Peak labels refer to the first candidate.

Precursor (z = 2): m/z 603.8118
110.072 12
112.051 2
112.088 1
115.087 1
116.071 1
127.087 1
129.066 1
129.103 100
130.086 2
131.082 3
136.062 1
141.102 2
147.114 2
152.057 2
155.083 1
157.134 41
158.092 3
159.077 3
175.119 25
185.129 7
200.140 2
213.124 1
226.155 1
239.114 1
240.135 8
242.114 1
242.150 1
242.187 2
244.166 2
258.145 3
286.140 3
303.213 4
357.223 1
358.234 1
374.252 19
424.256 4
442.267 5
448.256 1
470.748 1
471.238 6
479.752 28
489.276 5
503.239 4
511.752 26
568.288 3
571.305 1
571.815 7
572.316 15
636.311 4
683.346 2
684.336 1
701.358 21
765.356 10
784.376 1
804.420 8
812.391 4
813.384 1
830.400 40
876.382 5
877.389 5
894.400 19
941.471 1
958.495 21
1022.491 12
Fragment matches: [(112.09, "Imm-R-NH3"), (157.13, "a2"), (158.09, "y1-NH3"), (175.12, "y1"), (185.13, "b2"), (303.21, "y2"), (357.22, "y3-NH3"), (374.25, "y3"), (424.26, "b4-H2O"), (442.27, "b4"), (479.75, "y8-CH4SO^2+"), (489.28, "y4"), (503.24, "y8-NH3^2+"), (511.75, "y8^2+"), (568.29, "y9^2+"), (571.31, "b5"), (571.82, "precursor-CH4SO^2+"), (572.32, "y5-CH4SO"), (636.31, "y5"), (701.36, "y6-CH4SO"), (765.36, "y6"), (830.40, "y7-CH4SO"), (876.38, "y7-H2O"), (894.40, "y7"), (958.50, "y8-CH4SO"), (1022.49, "y8")]
Putative IDs:
1. AIKEEM(ox)DAKR (99%)
Modifications: oxidation on M6
Theoretical neutral mass: 1205.6074 Da
Bond coverage: 9 of 9
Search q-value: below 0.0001
Protein: Ribosomal protein L19 (NCU05804, Q7S5N9)
Order not shown by the fragments: none

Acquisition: The sample derives from Neurospora crassa. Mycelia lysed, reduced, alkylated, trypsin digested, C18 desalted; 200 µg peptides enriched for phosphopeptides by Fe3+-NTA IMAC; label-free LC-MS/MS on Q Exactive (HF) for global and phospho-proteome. The sample: strain: FGSC 2489; genotype: wild type; medium: Vogel's salts, pre-grown on 2% sucrose; treatment: D-galacturonic acid + L-rhamnose; dose: 1 mM each; time: 2 minute. Protease used: trypsin.